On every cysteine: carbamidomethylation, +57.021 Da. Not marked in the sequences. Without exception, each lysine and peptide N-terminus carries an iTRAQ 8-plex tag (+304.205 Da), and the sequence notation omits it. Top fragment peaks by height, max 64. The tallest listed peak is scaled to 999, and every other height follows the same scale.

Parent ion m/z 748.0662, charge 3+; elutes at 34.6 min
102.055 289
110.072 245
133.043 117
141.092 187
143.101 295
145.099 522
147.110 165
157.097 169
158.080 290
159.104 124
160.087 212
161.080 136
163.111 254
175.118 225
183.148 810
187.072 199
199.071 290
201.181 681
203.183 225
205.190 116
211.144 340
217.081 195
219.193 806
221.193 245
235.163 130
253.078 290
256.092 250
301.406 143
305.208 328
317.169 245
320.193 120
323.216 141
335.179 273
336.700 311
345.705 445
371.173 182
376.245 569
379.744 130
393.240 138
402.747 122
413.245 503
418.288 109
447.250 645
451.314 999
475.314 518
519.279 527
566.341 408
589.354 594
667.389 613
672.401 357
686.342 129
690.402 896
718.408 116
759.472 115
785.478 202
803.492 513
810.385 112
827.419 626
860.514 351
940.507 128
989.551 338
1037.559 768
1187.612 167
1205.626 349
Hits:
* AVNTIGESEPLCTDK	high
Formula: C81[13C]14H160N24[15N]2O33S
Calculated mass: 2241.1772 Da
Precursor mass error: -0.2 ppm
Bond coverage: 13 of 14
Peaks accounted for: y1 at 451.31 | y2 at 566.34 | y3 at 667.39 | y4 at 827.42 | y5 at 940.51 | y6 at 1037.56 | y6^2 at 519.28 | b1 at 376.25 | b2 at 475.31 | b3 at 589.35 | b4 at 690.40 | b5 at 803.49 | b6 at 860.51 | b7 at 989.55 | b9 at 1205.63 | y4-NH3 at 810.39 | b4-H2O at 672.40 | b5-H2O at 785.48 | b9-H2O at 1187.61 | int. PL-CO at 183.15 | int. GE at 187.07 | int. ES-H2O at 199.07 | int. PL at 211.14 | int. ES at 217.08 | int. PLC at 371.17 | imm(E) at 102.06 | imm(C(cam)) at 133.04 | cleaved tag at 305.21

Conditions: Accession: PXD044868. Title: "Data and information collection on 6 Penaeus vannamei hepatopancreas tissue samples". Sampled organism(s): Penaeus vannamei. Conditions of this sample: material: hepatopancreas; treatment: white spot syndrome virus infection; time: 12 h post infection. Digestion: trypsin. Instrument for these spectra: Q Exactive HF.